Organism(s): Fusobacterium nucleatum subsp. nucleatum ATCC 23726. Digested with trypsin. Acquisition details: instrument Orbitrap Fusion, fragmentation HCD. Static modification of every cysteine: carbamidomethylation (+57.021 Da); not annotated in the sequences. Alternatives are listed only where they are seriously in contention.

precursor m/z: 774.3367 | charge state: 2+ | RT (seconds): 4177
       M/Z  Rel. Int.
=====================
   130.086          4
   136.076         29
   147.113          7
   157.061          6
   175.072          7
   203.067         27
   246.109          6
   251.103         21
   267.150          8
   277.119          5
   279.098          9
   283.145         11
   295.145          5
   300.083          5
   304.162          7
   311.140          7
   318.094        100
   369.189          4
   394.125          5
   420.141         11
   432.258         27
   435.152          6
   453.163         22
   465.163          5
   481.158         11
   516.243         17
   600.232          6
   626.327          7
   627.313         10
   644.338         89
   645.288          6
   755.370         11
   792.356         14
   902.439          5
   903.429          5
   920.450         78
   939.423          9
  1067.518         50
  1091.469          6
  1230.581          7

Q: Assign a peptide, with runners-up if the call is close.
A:
1. SDDYFFEPDREK	0.99

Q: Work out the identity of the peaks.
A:
  130.09 y1-17
  136.08 Imm-Y
  147.11 y1
  175.07 a2
  203.07 b2
  251.10 DY-28 internal
  267.15 FF-28 internal
  277.12 FE internal
  279.10 DY internal
  283.15 YF-28 internal
  295.15 FF internal
  300.08 b3-18
  311.14 YF internal
  318.09 b3
  369.19 PDR internal
  394.13 DDY internal
  432.26 y3
  453.16 a4
  481.16 b4
  626.33 y5-18
  627.31 y5-17
  644.34 y5
  755.37 y6-18
  902.44 y7-18
  903.43 y7-17
  920.45 y7
  1067.52 y8
  1230.58 y9

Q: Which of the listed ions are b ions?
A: b2, b3 and b4.

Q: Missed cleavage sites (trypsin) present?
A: Count: 1. Location: after R10.